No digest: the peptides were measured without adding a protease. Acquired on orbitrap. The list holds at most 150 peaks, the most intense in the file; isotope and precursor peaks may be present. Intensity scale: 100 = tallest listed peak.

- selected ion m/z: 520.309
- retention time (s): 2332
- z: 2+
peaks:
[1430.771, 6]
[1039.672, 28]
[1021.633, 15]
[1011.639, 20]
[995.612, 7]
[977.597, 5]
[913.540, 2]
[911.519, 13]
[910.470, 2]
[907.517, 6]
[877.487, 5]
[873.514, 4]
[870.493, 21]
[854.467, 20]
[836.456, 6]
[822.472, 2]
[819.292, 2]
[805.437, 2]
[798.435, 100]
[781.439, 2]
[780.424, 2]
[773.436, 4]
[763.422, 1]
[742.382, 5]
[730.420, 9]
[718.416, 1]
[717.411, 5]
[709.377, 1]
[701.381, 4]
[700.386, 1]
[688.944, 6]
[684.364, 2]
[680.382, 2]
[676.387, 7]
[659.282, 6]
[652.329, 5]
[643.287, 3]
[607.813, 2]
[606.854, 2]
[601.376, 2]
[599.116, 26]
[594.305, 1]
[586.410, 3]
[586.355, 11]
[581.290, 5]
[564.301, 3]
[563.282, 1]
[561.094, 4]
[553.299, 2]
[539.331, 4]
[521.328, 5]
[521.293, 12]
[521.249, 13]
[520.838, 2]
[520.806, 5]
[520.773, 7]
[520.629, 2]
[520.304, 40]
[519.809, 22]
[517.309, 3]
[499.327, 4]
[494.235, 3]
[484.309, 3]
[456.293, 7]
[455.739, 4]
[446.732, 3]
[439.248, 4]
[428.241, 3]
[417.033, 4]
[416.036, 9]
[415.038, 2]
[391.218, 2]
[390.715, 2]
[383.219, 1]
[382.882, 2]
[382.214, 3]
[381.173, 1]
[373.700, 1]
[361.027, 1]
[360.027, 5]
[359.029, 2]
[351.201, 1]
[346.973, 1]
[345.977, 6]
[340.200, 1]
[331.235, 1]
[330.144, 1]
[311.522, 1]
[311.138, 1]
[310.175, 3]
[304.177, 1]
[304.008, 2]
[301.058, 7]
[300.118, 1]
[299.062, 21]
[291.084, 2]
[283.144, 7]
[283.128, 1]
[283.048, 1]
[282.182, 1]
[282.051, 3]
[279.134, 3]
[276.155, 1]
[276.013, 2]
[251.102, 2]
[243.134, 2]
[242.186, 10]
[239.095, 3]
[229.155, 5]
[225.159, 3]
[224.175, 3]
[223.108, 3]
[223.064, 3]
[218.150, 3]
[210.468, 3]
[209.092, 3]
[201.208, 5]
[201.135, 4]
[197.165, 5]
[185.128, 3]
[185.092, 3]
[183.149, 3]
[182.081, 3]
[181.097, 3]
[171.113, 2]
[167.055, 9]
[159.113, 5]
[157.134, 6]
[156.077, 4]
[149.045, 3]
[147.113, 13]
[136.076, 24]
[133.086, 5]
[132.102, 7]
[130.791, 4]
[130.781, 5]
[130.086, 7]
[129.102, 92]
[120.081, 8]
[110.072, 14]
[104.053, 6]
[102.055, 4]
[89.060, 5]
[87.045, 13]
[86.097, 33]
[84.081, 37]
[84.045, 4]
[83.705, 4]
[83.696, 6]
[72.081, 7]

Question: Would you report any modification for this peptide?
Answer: Modifications to report: none.

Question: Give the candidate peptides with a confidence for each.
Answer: KLPDSPALAK [0.99]

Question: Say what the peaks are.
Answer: 84.08 imm. K-NH3, 86.10 imm. L/I, 129.10 y1-H2O, 130.09 y1-NH3, 147.11 y1, 218.15 y2, 224.18 b2-H2O, 225.16 b2-NH3, 242.19 b2, 282.18 internal PAL, 300.12 internal PDS, 331.24 y3, 390.72 y8-H2O++, 499.33 y5, 581.29 internal PDSPAL, 586.36 y6, 701.38 y7, 780.42 y8-H2O, 798.44 y8, 805.44 b8-NH3, 822.47 b8, 911.52 y9

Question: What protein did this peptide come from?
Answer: Stromal interaction molecule 1 (STIM1, Q13586), residues 571 to 580.

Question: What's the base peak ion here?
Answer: Ion: y8. m/z: 798.435. Corresponds to the last 8 residues (PDSPALAK), charge 1+.